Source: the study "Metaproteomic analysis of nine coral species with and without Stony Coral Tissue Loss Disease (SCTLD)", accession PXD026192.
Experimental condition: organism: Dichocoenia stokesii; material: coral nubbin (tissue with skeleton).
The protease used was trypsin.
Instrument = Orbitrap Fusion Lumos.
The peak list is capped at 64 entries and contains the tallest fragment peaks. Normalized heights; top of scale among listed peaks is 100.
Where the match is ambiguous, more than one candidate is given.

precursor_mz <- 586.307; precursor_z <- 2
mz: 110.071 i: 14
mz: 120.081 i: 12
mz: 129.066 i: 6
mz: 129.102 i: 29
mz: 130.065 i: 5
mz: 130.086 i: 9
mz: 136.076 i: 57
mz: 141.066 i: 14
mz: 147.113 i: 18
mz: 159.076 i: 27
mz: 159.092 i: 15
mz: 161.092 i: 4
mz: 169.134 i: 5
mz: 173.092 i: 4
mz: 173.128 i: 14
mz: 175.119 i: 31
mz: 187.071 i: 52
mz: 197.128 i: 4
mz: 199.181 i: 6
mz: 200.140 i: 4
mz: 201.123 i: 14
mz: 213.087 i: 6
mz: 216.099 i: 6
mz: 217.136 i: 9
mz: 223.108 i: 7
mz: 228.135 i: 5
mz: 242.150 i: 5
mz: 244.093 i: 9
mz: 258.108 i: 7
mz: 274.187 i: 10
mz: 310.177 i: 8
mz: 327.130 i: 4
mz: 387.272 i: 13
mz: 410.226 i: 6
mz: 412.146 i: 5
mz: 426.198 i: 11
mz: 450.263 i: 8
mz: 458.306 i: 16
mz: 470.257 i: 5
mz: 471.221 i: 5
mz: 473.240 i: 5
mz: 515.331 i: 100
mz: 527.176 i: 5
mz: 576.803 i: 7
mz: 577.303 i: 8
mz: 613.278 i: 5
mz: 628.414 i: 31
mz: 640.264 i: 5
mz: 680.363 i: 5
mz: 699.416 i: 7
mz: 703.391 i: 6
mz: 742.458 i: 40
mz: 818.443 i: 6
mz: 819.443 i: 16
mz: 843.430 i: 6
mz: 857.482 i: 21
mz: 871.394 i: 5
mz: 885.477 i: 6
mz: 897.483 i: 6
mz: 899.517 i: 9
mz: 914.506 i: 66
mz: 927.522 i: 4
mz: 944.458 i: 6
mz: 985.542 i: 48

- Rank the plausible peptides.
  GEAGDNLGALVR [very high]

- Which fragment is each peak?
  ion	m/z
y1	175.119
y2	274.187
y3	387.272
y4	458.306
y5	515.331
y6	628.414
y7	742.458
y8	857.482
y9	914.506
y10	985.542
b2	187.071
b3	258.108
y9-NH3	897.483
b5-H2O	412.146
b6-NH3	527.176
a2	159.076
p-H2O++	577.303
int. AG	129.066
int. NL-CO	200.140
int. NL	228.135
int. LGA	242.150
int. AGD	244.093

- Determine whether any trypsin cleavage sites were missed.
  Count: 0.